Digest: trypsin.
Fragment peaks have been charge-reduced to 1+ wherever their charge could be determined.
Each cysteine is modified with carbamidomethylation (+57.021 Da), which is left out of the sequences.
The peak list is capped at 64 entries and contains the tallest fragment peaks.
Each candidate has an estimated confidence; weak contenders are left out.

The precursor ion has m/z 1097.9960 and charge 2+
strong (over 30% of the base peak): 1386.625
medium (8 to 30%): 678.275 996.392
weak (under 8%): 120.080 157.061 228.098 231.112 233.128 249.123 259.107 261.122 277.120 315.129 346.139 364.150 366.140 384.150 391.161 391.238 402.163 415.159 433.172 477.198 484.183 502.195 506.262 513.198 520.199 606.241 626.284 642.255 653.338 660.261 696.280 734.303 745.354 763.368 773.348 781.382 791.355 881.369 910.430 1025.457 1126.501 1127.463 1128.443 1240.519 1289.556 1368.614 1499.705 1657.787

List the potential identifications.
#1 EFSSSGTIPYTDEQFDMLK (confidence 99%)

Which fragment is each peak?
- 1386.625: y11
- 678.275: b7-H2O
- 1499.705: y12
- 910.430: y7
- 1126.501: y9
- 781.382: y6
- 249.123: a2
- 477.198: internal-PYTD
- 346.139: b3-H2O
- 653.338: y5
- 1657.787: y14
- 1368.614: y11-H2O
- 1025.457: y8
- 606.241: internal-PYTDE
- 259.107: b2-H2O
- 791.355: b8-H2O
- 1289.556: y10
- 277.120: b2
- 763.368: y6-H2O
- 506.262: y4
- 261.122: internal-PY
- 433.172: b4-H2O
- 364.150: b3
- 233.128: internal-PY-CO
- 696.280: b7
- 520.199: b5-H2O
- 120.080: F immonium
- 391.161: internal-QFD
- 391.238: y3

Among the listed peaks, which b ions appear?
b2, b3 and b7.

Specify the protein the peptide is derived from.
Proteoglycan 4 isoform X1 (LOC113497852, A0A7E5VYH8, Trichoplusia ni), residues 14 to 32.

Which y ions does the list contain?
y3, y4, y5, y6, y7, y8, y9, y10, y11, y12 and y14.

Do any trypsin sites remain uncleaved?
No, none.